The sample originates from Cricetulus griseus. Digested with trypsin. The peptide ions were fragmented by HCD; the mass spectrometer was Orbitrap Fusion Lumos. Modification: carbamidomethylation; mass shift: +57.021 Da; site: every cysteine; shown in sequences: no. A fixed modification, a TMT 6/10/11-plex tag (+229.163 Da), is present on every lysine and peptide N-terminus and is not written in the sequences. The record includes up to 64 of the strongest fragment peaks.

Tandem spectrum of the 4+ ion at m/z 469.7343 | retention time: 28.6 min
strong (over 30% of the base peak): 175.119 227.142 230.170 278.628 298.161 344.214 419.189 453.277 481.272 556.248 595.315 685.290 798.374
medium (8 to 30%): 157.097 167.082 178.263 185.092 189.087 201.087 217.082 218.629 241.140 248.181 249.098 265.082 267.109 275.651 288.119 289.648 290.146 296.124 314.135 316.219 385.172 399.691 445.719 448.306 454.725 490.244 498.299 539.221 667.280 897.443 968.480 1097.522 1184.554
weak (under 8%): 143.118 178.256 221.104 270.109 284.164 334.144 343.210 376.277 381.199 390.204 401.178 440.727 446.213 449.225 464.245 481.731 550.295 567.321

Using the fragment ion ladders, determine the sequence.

Precursor m/z 469.7343, charge 4+, neutral mass 1874.908 Da.

y ladder, starting at 19.018 for water plus a proton, read from the C-terminus:
y1 175.119: +156.101 = R
y2 290.146: +115.027 = D
y3 419.189: +129.043 = E
y4 556.248: +137.059 = H
y5 685.290: +129.042 = E
y6 798.374: +113.084 = L/I
y7 897.443: +99.069 = V
y8 968.480: +71.037 = A
y9 1097.522: +129.042 = E
y10 1184.554: +87.032 = S
MH+ minus the last y ion: 691.36 = an unread stretch

The b series is read from the N-terminus and starts from a proton (1.007):
b1 344.214: +343.207 = N with the terminal +229.16
b2 481.272: +137.058 = H
b3 595.315: +114.043 = N

Across the two ladders, b 595.315 to the complement of y 1184.554: 97.05 = P

The sequence assigned to this spectrum is NHNPSEAVLEHEDR, and its computed mass is 1874.907 Da. These steps cannot tell L from I.

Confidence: 99%
Peak identities:
m/z 175.119: y1
m/z 290.146: y2
m/z 419.189: y3
m/z 556.248: y4
m/z 278.628: y4^2
m/z 685.290: y5
m/z 798.374: y6
m/z 399.691: y6^2
m/z 897.443: y7
m/z 449.225: y7^2
m/z 968.480: y8
m/z 1097.522: y9
m/z 1184.554: y10
m/z 344.214: b1
m/z 481.272: b2
m/z 241.140: b2^2
m/z 595.315: b3
m/z 298.161: b3^2
m/z 390.204: b5^2
m/z 454.725: b6^2
m/z 490.244: b7^2
m/z 401.178: y3-18
m/z 539.221: y4-17
m/z 667.280: y5-18
m/z 334.144: y5-18^2
m/z 464.245: b2-17
m/z 289.648: b3-17^2
m/z 381.199: b5-18^2
m/z 445.719: b6-18^2
m/z 446.213: b6-17^2
m/z 481.731: b7-17^2
m/z 316.219: a1
m/z 453.277: a2
m/z 567.321: a3
m/z 157.097: internal PS-28
m/z 167.082: internal PS-18
m/z 185.092: internal PS
m/z 189.087: internal SE-28
m/z 201.087: internal EA
m/z 217.082: internal SE
m/z 249.098: internal EH-18
m/z 267.109: internal EH
m/z 270.109: internal SEA-18
m/z 288.119: internal SEA
m/z 296.124: internal PSE-18
m/z 314.135: internal PSE
m/z 385.172: internal PSEA
m/z 230.170: whole tag